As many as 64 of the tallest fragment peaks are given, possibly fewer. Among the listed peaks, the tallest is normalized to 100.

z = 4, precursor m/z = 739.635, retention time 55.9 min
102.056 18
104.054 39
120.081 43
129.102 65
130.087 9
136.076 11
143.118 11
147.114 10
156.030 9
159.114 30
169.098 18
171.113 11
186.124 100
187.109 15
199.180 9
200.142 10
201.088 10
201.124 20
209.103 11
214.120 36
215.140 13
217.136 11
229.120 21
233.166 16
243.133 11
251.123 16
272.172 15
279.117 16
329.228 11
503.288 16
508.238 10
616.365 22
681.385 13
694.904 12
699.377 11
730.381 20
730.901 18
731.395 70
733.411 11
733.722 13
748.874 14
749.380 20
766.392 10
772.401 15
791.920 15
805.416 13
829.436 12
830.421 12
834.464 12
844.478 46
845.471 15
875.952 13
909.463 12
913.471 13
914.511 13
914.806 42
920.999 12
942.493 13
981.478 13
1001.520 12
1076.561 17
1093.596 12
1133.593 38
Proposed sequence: NVSVDGTEKDLFKEFIGTMIDIENLK
Est. probability: 0.90
Could also be: none
Residues the ladder does not order: N1-V2, S3-I16, T18-M19, E23-L25
Fragment matches: {"186.124": "a2+", "731.395": "y6+", "129.102": "y1-H2O+", "844.478": "y7+", "120.081": "Imm-F", "914.806": "y24+++", "104.054": "Imm-M", "1133.593": "y10+", "214.120": "b2+", "616.365": "y5+", "102.056": "Imm-E", "1076.561": "y9+", "503.288": "y4+", "147.114": "y1+", "130.087": "y1-NH3+"}

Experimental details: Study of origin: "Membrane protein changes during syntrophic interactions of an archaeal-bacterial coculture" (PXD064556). The study covers Nitratidesulfovibrio vulgaris str. Hildenborough and Methanococcus maripaludis S2. Sample conditions: treatment: monoculture; material: whole cells; medium: CCMA medium, anaerobic, 37 °C; time: stationary phase. Protein cleavage by trypsin. Instrument = Orbitrap Exploris 480; fragmentation = HCD.